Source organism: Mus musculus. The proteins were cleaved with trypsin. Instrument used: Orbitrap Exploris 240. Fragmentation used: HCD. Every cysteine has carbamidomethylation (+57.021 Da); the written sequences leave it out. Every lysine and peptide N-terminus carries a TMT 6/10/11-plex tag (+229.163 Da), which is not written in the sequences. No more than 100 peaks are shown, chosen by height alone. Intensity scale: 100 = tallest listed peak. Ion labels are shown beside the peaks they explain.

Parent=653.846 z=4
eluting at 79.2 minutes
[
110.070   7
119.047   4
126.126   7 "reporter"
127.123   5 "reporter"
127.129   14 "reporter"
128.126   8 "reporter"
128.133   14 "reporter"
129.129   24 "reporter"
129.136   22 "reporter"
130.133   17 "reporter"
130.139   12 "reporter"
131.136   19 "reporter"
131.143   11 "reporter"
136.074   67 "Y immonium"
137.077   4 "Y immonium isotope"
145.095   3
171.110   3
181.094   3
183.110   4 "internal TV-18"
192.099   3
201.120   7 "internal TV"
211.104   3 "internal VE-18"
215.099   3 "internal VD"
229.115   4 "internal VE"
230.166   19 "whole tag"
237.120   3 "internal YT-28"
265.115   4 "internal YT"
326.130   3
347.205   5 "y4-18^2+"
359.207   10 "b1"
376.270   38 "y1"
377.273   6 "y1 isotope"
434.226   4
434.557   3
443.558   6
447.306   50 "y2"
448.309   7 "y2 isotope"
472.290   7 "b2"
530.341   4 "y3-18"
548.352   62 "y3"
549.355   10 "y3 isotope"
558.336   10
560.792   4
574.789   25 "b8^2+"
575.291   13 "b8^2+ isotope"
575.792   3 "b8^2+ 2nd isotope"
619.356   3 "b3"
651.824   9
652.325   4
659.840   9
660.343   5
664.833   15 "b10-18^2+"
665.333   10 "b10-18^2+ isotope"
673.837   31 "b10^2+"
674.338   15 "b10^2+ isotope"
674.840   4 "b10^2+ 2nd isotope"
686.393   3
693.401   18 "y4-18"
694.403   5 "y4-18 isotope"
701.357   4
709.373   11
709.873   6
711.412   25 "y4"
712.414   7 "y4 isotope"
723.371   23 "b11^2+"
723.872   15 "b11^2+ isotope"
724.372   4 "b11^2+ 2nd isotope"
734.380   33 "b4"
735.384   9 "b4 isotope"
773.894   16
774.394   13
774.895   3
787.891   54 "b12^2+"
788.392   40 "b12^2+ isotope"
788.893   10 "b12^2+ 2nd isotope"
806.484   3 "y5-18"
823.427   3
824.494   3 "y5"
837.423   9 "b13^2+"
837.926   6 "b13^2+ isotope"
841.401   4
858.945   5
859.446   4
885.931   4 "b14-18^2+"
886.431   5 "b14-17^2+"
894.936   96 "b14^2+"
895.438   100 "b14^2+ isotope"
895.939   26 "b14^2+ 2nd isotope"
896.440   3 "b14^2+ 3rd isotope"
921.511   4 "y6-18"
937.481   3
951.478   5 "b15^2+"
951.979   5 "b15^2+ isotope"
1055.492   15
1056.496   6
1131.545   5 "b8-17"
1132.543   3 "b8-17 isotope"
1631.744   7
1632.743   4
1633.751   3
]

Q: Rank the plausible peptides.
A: {"EIFDSRGNPTVEVDLYTAK": "99%"}